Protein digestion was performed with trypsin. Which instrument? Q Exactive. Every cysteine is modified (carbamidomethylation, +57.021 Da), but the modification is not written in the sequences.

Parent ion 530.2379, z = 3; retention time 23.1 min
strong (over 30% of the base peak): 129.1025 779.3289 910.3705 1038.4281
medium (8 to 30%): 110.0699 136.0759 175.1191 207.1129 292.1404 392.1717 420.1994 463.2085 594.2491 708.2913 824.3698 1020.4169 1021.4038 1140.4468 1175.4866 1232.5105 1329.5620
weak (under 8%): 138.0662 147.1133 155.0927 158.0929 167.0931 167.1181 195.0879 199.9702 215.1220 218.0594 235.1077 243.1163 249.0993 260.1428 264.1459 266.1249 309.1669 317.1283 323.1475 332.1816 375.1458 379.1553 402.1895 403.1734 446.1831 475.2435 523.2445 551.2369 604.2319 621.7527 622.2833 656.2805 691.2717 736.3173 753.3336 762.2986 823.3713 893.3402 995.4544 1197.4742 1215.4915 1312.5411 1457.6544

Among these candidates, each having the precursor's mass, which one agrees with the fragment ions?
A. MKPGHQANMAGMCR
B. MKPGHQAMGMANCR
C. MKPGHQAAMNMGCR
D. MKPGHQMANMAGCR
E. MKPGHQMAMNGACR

The peptide is MKPGHQMANMAGCR (D).

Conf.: 99%
Explained peaks: 110.0699 immonium H; 158.0929 y1-NH3; 167.0931 GH-CO internal; 175.1191 y1; 195.0879 GH internal; 218.0594 GC internal; 243.1163 b2-NH3; 260.1428 b2; 266.1249 HQ internal; 292.1404 PGH internal; 317.1283 MAN internal; 323.1475 GHQ internal; 375.1458 y3-NH3; 392.1717 y3; 420.1994 PGHQ internal; 446.1831 y4-NH3; 463.2085 y4; 551.2369 PGHQM internal; 594.2491 y5; 691.2717 y6-NH3; 708.2913 y6; 762.2986 y7-NH3; 779.3289 y7; 893.3402 y8-NH3; 910.3705 y8; 995.4544 b9; 1021.4038 y9-NH3; 1038.4281 y9; 1175.4866 y10; 1215.4915 y11-NH3; 1232.5105 y11; 1312.5411 y12-NH3; 1329.5620 y12; 1457.6544 y13